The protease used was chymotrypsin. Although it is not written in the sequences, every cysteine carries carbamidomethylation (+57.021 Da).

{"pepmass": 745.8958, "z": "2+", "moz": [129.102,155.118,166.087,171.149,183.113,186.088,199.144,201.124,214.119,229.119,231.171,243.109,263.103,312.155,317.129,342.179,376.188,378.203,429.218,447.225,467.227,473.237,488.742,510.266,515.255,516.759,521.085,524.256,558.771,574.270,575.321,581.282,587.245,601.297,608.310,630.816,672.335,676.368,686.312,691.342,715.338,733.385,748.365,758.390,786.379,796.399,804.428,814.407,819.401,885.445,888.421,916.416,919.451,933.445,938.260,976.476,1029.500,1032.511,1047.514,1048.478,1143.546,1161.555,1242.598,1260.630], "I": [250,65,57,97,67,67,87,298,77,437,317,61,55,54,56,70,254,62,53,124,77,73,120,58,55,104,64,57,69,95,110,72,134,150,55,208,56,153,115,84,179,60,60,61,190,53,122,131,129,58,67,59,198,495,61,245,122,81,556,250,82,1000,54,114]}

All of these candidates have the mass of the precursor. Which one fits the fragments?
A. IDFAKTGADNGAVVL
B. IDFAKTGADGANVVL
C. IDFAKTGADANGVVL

Candidate B: IDFAKTGADGANVVL.

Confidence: very strong, 99%
Marked peaks:
mz,ion
231.17,y2
229.12,b2
376.19,b3
447.23,b4
575.32,b5
676.37,b6
733.39,b7
804.43,b8
919.45,b9
976.48,b10
488.74,b10^2+
1047.51,b11
524.26,b11^2+
1161.56,b12
581.28,b12^2+
1260.63,b13
630.82,b13^2+
429.22,b4-H2O
1029.50,b11-H2O
515.26,b11-H2O^2+
1143.55,b12-H2O
201.12,a2
171.15,VV-CO internal
186.09,AN internal
199.14,VV internal
214.12,NV internal
243.11,GAN internal
263.10,DF internal
342.18,GANV internal